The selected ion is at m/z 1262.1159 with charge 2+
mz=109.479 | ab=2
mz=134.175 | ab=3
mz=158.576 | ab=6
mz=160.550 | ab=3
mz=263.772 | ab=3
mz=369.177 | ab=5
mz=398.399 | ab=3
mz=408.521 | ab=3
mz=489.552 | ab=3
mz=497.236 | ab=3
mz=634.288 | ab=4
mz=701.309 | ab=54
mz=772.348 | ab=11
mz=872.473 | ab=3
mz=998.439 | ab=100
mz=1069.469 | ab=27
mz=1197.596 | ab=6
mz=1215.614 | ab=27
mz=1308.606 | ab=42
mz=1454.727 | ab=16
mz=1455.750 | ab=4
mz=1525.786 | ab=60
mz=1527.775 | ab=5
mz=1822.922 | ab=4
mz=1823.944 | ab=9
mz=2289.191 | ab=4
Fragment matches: y7 701.309; y8 772.348; y10 998.439; y11 1069.469; y14 1308.606; b8 872.473; b11 1215.614; b14 1454.727; b15 1525.786; b18 1822.922; b11-18 1197.596; int AAPE 369.177; int PAAEQ 497.236
Rank 1: LSIKEATEQSQPAAAPEAPAAEQGE
Conf.: very likely
Could also be: nothing close
Mods: none
Elemental formula: C106H171N29O42
Calculated mass: 2522.2136 Da
Species: Escherichia coli
Order not fixed by the main ion series: L1-E8, Q9-Q11, P12-A14, P16-E17, P19-E25

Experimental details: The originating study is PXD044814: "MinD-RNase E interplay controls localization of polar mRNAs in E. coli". The sample was taken from Escherichia coli. Experimental condition: strain: chi1488 (minicell-producing); material: minicells (cell poles); extract: anti-GFP pull-down of MS2-GFP-bound RNA, on-bead tryptic digest. The enzyme used for digestion was trypsin. Instrument for these spectra: Q Exactive Plus. Note that fragments of known charge are reported as if singly charged.